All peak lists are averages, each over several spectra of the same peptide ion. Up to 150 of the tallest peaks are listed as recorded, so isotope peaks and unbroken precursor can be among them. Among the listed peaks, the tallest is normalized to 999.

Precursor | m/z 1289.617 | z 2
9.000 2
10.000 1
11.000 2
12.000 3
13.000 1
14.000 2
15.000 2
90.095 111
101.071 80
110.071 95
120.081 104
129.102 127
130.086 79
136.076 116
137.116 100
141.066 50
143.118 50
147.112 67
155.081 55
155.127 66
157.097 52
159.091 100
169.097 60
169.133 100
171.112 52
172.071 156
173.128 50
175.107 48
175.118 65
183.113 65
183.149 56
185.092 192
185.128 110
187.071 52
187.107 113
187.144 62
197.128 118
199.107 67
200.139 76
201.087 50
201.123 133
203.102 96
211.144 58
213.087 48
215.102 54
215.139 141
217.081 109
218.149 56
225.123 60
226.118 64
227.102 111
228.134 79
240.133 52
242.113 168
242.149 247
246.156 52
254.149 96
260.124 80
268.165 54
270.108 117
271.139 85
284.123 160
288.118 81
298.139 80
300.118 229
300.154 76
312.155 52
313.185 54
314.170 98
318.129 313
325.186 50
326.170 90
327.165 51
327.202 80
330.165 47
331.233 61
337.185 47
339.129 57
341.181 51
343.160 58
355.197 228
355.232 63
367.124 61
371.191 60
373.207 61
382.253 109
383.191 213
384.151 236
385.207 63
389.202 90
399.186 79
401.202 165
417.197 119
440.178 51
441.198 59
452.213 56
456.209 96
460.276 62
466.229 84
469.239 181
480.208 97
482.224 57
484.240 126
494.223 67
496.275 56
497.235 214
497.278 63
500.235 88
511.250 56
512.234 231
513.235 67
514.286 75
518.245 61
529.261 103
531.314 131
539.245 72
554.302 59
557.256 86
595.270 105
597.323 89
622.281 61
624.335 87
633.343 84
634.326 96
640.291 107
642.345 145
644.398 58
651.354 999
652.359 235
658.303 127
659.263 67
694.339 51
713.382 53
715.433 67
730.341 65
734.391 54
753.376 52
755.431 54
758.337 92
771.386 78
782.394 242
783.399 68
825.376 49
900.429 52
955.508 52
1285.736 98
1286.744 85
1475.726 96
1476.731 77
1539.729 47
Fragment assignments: 203.102 (b2) | 318.129 (b3) | 417.197 (b4) | 518.245 (b5) | 373.207 (y3-NH3) | 185.092 (b2-H2O) | 300.118 (b3-H2O) | 399.186 (b4-H2O) | 500.235 (b5-H2O) | 557.256 (b6-H2O) | 658.303 (b7-H2O) | 771.386 (b8-H2O) | 900.429 (b9-H2O) | 175.107 (a2) | 389.202 (a4)
Possible identities: {"TTDVTGTIELPEGVEMVM(ox)PGDNIK(ox)": "less likely", "TTDVTGTIELPEGVEM(ox)VMPGDNIK(ox)": "less likely"}
The doubt is over which residue is modified.

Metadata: The specimen is from Escherichia coli. Note that fragmentation was by HCD.